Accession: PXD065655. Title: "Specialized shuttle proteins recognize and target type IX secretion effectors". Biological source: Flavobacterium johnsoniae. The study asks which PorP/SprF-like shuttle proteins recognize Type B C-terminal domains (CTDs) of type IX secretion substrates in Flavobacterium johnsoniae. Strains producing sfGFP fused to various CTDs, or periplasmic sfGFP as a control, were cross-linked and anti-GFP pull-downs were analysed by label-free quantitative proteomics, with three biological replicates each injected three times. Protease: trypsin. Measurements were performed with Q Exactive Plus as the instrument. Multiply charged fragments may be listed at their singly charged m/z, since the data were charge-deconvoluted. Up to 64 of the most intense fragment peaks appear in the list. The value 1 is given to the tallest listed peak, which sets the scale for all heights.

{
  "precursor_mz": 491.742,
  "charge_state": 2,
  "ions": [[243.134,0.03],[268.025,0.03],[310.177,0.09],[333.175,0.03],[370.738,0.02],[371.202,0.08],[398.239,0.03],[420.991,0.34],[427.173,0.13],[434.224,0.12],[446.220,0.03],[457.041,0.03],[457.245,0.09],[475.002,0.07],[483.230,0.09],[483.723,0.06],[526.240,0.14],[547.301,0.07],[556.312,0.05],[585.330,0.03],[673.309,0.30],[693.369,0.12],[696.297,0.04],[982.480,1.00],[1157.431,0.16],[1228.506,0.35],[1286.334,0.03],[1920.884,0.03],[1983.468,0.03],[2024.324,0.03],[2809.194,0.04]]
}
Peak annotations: 310.177 = y2, 457.245 = y3, 556.312 = y4, 693.369 = y5, 427.173 = b3, 526.240 = b4, 673.309 = b5, 483.230 = precursor-NH3++, 982.480 = precursor
First choice: [Formyl]-FNHVFYK
Reliability: highly likely
Could also be: none
Monoisotopic mass: 981.4709 Da; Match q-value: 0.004; Residues whose order the peaks leave open: F1-N2, Y6-K7